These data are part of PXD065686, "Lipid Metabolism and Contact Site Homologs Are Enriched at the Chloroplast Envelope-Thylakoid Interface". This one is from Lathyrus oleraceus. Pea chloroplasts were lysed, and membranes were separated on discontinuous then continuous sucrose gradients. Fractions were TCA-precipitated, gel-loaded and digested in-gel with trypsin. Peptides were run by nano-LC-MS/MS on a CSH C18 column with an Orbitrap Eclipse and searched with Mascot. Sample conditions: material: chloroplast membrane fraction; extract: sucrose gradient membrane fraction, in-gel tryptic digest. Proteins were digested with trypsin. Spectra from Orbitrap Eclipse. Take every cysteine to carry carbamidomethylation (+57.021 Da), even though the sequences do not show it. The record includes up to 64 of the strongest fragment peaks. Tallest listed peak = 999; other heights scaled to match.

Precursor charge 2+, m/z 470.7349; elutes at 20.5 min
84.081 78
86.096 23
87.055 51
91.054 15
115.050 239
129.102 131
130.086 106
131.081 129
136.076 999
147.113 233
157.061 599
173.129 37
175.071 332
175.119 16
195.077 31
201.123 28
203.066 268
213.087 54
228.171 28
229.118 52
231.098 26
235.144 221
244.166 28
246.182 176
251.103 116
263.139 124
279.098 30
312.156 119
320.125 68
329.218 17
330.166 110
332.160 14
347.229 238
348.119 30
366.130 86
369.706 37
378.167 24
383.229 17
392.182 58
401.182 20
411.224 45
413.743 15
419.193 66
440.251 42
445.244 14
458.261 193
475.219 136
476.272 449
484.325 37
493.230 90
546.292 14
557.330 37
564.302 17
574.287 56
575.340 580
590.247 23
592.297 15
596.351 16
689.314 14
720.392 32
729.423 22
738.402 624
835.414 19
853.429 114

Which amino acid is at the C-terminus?
That is lysine (K).

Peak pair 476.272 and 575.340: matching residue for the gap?
The peaks are 99.068 apart, matching valine (V) with residue mass 99.068.

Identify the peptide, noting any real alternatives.
SDYVETVK (firm)

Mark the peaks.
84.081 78 immonium K-NH3
86.096 23 unknown
87.055 51 unknown
91.054 15 unknown
115.050 239 unknown
129.102 131 y1-H2O+
130.086 106 y1-NH3+
131.081 129 unknown
136.076 999 immonium Y
147.113 233 y1+
157.061 599 unknown
173.129 37 internal-TV-CO
175.071 332 a2+
175.119 16 unknown
195.077 31 unknown
201.123 28 internal-TV
203.066 268 b2+
213.087 54 internal-ET-H2O
228.171 28 y2-H2O+
229.118 52 internal-VE
231.098 26 internal-ET
235.144 221 internal-YV-CO
244.166 28 unknown
246.182 176 y2+
251.103 116 internal-DY-CO
263.139 124 internal-YV
279.098 30 internal-DY
312.156 119 internal-VET-H2O
320.125 68 unknown
329.218 17 y3-H2O+
330.166 110 internal-VET
332.160 14 unknown
347.229 238 y3+
348.119 30 b3-H2O+
366.130 86 b3+
369.706 37 y6++
378.167 24 internal-DYV
383.229 17 unknown
392.182 58 internal-YVE
401.182 20 unknown
411.224 45 unknown
413.743 15 unknown
419.193 66 unknown
440.251 42 unknown
445.244 14 unknown
458.261 193 y4-H2O+
475.219 136 unknown
476.272 449 y4+
484.325 37 unknown
493.230 90 internal-YVET
546.292 14 unknown
557.330 37 y5-H2O+
564.302 17 unknown
574.287 56 unknown
575.340 580 y5+
590.247 23 unknown
592.297 15 unknown
596.351 16 unknown
689.314 14 unknown
720.392 32 y6-H2O+
729.423 22 unknown
738.402 624 y6+
835.414 19 y7-H2O+
853.429 114 y7+

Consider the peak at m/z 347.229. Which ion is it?
For m/z 347.229, the assignment is y3+: the last 3 residues (TVK), charge 1+.